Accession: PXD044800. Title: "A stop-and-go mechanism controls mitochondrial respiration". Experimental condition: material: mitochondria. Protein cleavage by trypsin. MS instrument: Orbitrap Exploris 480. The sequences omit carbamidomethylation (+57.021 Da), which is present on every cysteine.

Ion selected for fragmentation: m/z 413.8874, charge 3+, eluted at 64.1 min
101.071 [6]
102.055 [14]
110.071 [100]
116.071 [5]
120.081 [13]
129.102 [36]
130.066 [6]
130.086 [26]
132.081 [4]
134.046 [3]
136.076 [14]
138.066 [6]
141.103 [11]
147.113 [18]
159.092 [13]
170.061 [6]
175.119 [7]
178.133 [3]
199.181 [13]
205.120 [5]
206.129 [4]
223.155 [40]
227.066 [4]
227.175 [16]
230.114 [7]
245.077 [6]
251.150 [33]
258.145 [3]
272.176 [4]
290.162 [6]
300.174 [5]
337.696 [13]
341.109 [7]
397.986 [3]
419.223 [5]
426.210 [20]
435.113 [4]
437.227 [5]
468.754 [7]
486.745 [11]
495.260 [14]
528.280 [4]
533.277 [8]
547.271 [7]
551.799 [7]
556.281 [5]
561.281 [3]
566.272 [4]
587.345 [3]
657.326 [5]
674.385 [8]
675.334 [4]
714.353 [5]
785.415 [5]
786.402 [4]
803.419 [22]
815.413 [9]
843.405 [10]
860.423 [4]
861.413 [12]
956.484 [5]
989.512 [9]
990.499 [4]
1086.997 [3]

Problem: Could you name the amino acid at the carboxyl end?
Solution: It is lysine (K).

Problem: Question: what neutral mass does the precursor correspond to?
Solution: 1238.640 Da [(m/z − 1.00728) × 3].

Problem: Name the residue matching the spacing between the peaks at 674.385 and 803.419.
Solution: Taking the difference yields 129.034, in agreement with glutamate (E), residue mass 129.043.

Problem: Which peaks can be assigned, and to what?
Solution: 147.113 is y1; 674.385 is y5; 337.696 is y5^2+; 803.419 is y6; 989.512 is y7; 495.260 is y7^2+; 551.799 is y8^2+; 251.150 is b2; 437.227 is b3; 566.272 is b4; 426.210 is b6^2+; 547.271 is b8^2+; 129.102 is y1-H2O; 130.086 is y1-NH3; 258.145 is y2-H2O; 130.066 is y2-NH3^2+; 785.415 is y6-H2O; 786.402 is y6-NH3; 486.745 is y7-NH3^2+; 419.223 is b3-H2O; 223.155 is a2; 528.280 is internal EERI; 102.055 is E immonium; 110.071 is H immonium; 159.092 is W immonium

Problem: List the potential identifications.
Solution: HLWEERIEK (secure)

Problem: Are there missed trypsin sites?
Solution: 1 left uncut: after R6.

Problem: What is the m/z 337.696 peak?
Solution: m/z 337.696 is due to y5^2+, that is, the last 5 residues (ERIEK), charge 2+.